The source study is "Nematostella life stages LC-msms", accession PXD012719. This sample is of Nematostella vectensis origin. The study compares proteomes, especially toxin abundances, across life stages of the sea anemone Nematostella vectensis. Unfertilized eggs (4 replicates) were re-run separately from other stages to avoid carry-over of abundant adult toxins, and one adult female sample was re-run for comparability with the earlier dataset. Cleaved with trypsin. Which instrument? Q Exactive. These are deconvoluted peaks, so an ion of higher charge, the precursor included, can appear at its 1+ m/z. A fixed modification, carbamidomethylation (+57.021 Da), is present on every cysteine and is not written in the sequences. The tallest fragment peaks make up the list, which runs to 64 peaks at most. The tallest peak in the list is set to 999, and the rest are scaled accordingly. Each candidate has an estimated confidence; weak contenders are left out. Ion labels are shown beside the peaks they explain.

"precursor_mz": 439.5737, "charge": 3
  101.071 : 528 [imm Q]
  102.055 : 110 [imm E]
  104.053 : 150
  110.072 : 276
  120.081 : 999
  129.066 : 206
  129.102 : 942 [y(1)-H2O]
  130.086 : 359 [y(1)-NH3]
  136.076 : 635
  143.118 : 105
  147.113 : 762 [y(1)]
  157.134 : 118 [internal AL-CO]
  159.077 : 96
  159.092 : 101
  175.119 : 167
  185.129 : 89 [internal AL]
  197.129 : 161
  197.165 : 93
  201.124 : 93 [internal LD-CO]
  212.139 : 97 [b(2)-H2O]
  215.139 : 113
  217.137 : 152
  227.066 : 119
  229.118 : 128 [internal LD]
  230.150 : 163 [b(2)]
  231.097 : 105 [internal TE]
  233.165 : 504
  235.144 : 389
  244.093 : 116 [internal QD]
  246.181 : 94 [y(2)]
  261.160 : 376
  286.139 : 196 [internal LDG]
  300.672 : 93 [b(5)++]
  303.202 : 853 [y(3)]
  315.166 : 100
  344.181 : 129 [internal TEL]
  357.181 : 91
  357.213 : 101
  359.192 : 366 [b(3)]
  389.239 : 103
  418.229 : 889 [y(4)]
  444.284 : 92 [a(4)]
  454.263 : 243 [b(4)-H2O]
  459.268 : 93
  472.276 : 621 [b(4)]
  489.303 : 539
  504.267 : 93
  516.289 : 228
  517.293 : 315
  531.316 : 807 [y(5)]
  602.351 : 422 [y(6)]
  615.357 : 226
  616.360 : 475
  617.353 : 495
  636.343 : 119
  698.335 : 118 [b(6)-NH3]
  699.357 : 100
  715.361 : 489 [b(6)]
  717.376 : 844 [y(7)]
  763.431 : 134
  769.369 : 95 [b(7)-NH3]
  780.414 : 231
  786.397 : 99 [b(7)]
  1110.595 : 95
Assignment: KTELQDALDGVK
ID confidence: 0.99
Mods: none | Theoretical neutral mass: 1315.6983 Da | Precursor mass error: +0.7 ppm | Matched intensity: 55% | Backbone bonds with an ion: 10 of 11 | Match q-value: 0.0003 | Source protein: Uncharacterized protein (NEMVEDRAFT_v1g240030, A7RQV5) | Location: 405-416 | Species: Nematostella vectensis